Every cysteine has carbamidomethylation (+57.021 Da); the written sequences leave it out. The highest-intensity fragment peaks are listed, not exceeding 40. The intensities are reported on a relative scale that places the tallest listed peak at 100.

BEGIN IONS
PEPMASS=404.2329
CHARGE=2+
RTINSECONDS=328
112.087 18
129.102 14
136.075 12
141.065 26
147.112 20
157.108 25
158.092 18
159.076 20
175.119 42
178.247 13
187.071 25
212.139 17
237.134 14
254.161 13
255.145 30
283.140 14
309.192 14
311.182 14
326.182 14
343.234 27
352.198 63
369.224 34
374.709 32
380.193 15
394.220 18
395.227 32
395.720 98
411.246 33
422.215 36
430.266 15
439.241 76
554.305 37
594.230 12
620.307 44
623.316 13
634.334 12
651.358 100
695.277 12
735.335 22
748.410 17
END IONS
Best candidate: RPGQPPR, 0.95
Monoisotopic mass: 806.4511 Da
Matched intensity: 67%
Measured neutral mass: 806.451 Da
Ions assigned:
  175.119 y1
  369.224 y3
  554.305 y5
  651.358 y6
  326.182 y6(2+)
  254.161 b2
  311.182 b3
  439.241 b4
  157.108 y1-18
  158.092 y1-17
  255.145 y2-17
  352.198 y3-17
  634.334 y6-17
  237.134 b2-17
  422.215 b4-17
  411.246 a4
  395.227 p-18(2+)
  395.720 p-17(2+)
  283.140 int. PGQ
  380.193 int. PGQP
  112.087 immonium R-17

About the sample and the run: The sample material stems from Homo sapiens. Sample conditions: material: blood plasma IgG; clinical group: healthy control. Protein cleavage by trypsin. Instrument: Orbitrap Fusion Lumos, HCD.